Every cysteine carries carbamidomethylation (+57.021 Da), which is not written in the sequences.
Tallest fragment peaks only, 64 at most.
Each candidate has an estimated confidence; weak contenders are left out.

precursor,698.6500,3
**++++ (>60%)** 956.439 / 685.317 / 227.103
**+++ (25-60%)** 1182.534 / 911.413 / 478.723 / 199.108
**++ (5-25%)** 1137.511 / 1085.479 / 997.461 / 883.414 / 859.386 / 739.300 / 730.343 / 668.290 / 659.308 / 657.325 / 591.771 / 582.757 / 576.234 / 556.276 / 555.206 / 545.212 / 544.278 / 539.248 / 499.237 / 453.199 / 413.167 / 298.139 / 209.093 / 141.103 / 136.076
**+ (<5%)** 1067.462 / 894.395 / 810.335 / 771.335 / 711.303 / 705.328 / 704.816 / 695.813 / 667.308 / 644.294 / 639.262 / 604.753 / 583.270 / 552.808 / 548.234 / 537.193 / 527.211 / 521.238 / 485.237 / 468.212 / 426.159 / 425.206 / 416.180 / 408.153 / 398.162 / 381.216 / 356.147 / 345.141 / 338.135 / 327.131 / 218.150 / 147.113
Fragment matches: 147.11 y_1 +K | 218.15 y_2 +A | 381.22 y_3 +Y | 544.28 y_4 +Y | 659.31 y_5 +D | 730.34 y_6 +A | 859.39 y_7 +E | 956.44 y_8 +P | 478.72 y_8++ | 1085.48 y_9 +E | 1182.53 y_10 +P | 591.77 y_10++ | 704.82 y_12++ +PE | 1067.46 y_9-H2O | 695.81 y_12-H2O++ | 468.21 b_5-H2O | 539.25 b_6-H2O | 668.29 b_7-H2O | 894.40 b_9-H2O | 298.14 int. AEP | 338.14 int. EPE-H2O | 345.14 int. AGES | 356.15 int. EPE | 413.17 int. PEAD | 453.20 int. EPEP | 576.23 int. PEADY | 639.26 int. PEPEAD | 739.30 int. PEADYY | 136.08 imm. Y
Putative peptide: [Acetyl]-VAGESAEPEPEPEADYYAK
Certainty: good, 90%
Runners-up: n/a
Modified residues: acetylation on the N-terminus
Precursor mass error: +8.0 ppm
Explained intensity: 45%
Protein's organism: Homo sapiens
Neutral mass: 2092.928 Da
Residues whose order the peaks leave open: V1-E7, P8-E9

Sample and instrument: The sample originates from Homo sapiens. The protease used was trypsin. For these spectra the fragmentation method was HCD.